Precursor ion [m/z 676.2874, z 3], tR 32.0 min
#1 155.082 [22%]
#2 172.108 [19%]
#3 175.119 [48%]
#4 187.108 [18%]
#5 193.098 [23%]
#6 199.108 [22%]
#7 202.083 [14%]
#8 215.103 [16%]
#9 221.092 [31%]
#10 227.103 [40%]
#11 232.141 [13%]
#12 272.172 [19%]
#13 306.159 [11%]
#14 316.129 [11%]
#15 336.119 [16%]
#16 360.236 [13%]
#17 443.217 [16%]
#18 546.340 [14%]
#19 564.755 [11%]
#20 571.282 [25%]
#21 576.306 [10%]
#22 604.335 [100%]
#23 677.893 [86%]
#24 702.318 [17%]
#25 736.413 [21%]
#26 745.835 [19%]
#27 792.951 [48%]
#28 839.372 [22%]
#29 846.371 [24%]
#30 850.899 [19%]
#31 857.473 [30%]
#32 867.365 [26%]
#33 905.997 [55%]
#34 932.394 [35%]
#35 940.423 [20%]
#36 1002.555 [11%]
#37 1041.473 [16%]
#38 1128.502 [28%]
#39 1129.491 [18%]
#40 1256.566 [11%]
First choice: YGDGGSSFQSTTGHCVHMR
Confidence: 0.99
Formula: C83H123N27O29S2
Matched intensity: 36%
Protein match: Heterogeneous nuclear ribonucleoprotein H2 (Hnrnph2, P70333)
Taxon: Mus musculus
Measured neutral mass: 2025.840 Da
Order not fixed by the main ion series: G4-S6, G13-V16
Ions assigned: 175.119 [y1]; 193.098 [a2]; 202.083 [internal-GGS]; 221.092 [b2]; 306.159 [y2]; 336.119 [b3]; 443.217 [y3]; 564.755 [y10^2]; 702.318 [y12^2]; 745.835 [y13^2]; 839.372 [y7]; 846.371 [y16^2]; 932.394 [y18^2]; 940.423 [y8]; 1041.473 [y9]; 1128.502 [y10]; 1256.566 [y11]

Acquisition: Derived from Mus musculus. The sample: material: nuclear extract; extract: GFP-trap immunoprecipitate. Protein digestion was performed with trypsin. Fragmentation by HCD; spectra measured on Q Exactive HF-X.